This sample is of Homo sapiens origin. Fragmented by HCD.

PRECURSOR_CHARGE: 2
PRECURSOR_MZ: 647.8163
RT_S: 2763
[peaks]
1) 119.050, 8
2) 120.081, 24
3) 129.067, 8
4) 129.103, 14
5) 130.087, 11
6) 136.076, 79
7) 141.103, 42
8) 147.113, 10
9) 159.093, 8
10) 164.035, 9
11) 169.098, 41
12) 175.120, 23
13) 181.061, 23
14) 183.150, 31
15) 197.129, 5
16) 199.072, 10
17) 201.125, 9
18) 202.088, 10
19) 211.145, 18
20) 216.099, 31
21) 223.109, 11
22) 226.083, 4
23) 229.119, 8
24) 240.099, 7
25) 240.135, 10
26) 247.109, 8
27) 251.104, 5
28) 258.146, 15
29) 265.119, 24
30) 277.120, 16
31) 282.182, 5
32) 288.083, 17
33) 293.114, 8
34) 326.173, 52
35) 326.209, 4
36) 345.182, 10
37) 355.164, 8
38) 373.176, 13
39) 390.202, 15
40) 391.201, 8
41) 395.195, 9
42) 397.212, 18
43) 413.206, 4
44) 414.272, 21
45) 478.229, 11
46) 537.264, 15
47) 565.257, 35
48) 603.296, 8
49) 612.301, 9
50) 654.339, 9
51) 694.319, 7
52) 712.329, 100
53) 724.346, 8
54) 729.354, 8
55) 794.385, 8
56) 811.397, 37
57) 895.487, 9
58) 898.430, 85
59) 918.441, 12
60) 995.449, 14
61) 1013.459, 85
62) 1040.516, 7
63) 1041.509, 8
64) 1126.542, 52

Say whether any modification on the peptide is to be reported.
The answer is no.

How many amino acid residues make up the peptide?
12 residues.

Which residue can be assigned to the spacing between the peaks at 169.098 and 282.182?
Measured gap 113.084 versus residue mass 113.084: a match to leucine or isoleucine (L/I).

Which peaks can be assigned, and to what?
y1 = 175.12 | y4 = 478.23 | y5 = 565.26 | y6 = 712.33 | y7 = 811.40 | y8 = 898.43 | y9 = 1013.46 | y10 = 1126.54 | y11²⁺ = 612.30 | b2 = 169.10 | b3 = 282.18 | b4 = 397.21 | y6-H2O = 694.32 | y9-H2O = 995.45 | y11-H2O²⁺ = 603.30 | a2 = 141.10 | internal PL-CO = 183.15 | internal LD-CO = 201.13 | internal PL = 211.15 | internal LD = 229.12 | internal PLD = 326.17 | internal PLDS = 413.21 | immonium F = 120.08

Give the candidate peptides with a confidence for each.
APLDSVFSSSER [very strong]

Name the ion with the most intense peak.
m/z: 712.329 | Ion: y6 | Description: the last 6 residues (FSSSER), charge 1+

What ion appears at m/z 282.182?
Peak at m/z 282.182, assigned b3: the first 3 residues (APL), charge 1+.

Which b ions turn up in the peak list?
b2, b3 and b4.

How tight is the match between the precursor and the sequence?
Using the theoretical m/z of 647.8173, one obtains an error of -1.6 ppm.